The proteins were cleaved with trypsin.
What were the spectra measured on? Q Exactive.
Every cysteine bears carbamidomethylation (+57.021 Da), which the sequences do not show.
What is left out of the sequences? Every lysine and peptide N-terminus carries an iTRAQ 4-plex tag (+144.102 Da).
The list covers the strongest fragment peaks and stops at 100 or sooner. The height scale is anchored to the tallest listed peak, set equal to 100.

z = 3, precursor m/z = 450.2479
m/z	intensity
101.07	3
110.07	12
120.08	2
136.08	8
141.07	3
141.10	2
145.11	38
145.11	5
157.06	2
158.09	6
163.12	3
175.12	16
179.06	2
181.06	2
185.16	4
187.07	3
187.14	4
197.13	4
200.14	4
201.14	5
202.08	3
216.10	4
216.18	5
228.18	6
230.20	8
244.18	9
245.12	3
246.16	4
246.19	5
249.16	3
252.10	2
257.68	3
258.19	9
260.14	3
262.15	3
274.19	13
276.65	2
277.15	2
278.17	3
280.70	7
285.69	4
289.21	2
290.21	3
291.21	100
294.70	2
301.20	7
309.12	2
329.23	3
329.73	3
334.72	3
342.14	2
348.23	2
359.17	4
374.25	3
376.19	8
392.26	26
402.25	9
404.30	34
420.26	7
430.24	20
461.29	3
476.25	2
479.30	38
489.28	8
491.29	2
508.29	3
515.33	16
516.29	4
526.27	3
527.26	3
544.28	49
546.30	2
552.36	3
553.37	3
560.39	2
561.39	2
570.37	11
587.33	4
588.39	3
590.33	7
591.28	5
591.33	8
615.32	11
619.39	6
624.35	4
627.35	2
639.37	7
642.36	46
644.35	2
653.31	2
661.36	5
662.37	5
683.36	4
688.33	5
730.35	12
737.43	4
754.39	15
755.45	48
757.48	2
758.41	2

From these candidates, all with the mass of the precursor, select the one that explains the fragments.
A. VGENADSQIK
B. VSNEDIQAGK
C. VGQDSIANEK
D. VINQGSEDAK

Select A (VGENADSQIK).

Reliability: 0.99
Annotated peaks: 291.21 [y1], 404.30 [y2], 619.39 [y4], 244.18 [b1], 301.20 [b2], 430.24 [b3], 544.28 [b4], 615.32 [b5], 730.35 [b6], 274.19 [y1-NH3], 515.33 [y3-NH3], 526.27 [b4-H2O], 527.26 [b4-NH3], 216.18 [a1], 402.25 [a3], 516.29 [a4], 587.33 [a5], 101.07 [imm Q], 145.11 [cleaved tag]